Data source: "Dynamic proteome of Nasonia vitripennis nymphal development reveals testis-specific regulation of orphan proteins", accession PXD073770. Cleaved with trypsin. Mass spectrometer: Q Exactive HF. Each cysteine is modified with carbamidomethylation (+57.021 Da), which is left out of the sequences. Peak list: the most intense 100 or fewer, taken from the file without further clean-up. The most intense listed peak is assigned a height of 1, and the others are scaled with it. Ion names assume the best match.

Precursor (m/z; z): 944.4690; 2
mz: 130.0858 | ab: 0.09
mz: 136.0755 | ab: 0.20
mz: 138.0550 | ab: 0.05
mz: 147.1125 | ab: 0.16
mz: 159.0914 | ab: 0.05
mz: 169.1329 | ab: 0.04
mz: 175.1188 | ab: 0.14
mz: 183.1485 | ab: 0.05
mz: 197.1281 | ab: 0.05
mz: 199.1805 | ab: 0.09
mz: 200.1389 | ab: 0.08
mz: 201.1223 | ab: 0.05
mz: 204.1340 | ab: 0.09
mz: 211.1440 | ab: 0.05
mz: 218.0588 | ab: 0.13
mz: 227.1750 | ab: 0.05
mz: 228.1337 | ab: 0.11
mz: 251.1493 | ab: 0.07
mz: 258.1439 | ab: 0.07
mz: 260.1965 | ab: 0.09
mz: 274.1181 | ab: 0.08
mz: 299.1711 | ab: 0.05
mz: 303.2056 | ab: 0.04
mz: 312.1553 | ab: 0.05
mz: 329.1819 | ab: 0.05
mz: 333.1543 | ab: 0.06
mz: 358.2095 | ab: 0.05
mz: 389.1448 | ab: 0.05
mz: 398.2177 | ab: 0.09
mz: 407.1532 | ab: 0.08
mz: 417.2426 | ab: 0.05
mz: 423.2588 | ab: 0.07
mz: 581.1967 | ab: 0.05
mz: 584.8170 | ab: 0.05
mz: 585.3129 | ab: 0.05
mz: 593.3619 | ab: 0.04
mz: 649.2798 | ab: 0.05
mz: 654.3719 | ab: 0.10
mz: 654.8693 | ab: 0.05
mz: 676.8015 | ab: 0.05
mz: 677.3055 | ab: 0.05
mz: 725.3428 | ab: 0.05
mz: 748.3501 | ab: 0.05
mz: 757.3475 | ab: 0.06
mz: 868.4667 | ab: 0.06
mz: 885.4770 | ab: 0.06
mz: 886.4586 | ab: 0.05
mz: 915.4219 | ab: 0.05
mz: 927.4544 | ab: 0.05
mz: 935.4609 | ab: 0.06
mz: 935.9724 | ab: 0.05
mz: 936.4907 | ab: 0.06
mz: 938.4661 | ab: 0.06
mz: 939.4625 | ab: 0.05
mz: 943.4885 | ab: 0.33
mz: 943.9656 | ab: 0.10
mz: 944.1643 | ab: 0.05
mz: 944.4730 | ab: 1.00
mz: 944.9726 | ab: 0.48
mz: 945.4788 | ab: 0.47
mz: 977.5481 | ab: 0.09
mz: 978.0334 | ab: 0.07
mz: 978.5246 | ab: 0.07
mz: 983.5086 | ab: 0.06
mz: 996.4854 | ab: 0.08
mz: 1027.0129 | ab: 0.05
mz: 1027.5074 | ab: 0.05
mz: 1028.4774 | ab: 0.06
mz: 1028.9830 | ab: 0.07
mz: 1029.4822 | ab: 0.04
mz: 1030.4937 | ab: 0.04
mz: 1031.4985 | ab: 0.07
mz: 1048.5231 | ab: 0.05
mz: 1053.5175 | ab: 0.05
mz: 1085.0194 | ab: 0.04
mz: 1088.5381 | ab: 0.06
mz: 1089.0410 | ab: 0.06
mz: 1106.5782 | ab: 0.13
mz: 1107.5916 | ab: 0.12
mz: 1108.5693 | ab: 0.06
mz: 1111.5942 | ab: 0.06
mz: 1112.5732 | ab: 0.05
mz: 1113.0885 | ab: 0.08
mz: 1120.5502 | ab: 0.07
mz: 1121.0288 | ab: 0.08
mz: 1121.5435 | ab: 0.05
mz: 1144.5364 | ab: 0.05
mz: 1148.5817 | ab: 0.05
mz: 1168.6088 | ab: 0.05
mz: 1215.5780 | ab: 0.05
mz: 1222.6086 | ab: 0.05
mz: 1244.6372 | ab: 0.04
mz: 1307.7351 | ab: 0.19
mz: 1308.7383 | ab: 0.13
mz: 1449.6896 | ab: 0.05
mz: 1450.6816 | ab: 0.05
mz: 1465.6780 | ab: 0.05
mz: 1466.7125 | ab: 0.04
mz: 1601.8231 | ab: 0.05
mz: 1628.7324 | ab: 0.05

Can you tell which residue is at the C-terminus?
K = lysine.

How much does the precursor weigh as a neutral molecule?
In daltons, 1886.923, from (m/z − 1.00728) × 2.

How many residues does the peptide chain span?
16 residues in total.

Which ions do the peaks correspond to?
{"147.1125": "y_1", "260.1965": "y_2", "423.2588": "y_3", "593.3619": "y_5", "983.5086": "y_8", "1111.5942": "y_9", "1307.7351": "y_11", "654.3719": "y_11++", "218.0588": "b_2", "581.1967": "b_5", "676.8015": "b_12++", "1465.6780": "b_13", "1628.7324": "b_14", "130.0858": "y_1-NH3", "935.4609": "precursor-H2O++", "299.1711": "int. QGL", "312.1553": "int. DPV", "333.1543": "int. FQG", "136.0755": "Y immonium", "654.8693": "y_11++ isotope", "677.3055": "b_12++ isotope", "1308.7383": "y_11 isotope"}

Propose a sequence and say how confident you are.
1. GCFTDPVKDFQGLYIK, probability 99%

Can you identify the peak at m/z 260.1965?
m/z 260.1965 is labelled y_2, which refers to the last 2 residues (IK), charge 1+.

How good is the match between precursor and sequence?
Theoretical m/z = 944.4691, thus error = -0.1 ppm.

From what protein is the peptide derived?
Isoleucine--tRNA ligase, cytoplasmic (100119155, A0A7M7GD49), residues 356 to 371.